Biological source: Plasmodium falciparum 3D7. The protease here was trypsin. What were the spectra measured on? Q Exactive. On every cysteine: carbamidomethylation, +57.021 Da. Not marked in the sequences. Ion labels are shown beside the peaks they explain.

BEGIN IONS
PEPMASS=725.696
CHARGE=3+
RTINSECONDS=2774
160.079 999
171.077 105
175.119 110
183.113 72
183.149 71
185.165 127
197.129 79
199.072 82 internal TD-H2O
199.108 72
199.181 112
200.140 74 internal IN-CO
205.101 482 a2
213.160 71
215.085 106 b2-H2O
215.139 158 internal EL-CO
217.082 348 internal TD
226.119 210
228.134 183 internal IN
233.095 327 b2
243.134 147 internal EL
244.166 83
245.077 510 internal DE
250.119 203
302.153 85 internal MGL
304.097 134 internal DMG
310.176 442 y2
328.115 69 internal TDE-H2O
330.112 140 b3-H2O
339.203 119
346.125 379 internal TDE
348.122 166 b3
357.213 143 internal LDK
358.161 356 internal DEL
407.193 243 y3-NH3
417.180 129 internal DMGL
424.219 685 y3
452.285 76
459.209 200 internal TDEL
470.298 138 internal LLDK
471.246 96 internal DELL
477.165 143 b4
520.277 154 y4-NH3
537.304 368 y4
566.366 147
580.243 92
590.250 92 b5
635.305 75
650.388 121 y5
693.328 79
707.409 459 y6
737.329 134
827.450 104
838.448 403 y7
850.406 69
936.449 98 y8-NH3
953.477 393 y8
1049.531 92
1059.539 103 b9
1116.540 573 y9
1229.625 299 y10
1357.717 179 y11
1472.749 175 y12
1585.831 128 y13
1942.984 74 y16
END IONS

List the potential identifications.
MTDELLDKLYDMGLINYK, probability 99%

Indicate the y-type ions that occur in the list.
y2, y3, y4, y5, y6, y7, y8, y9, y10, y11, y12, y13 and y16.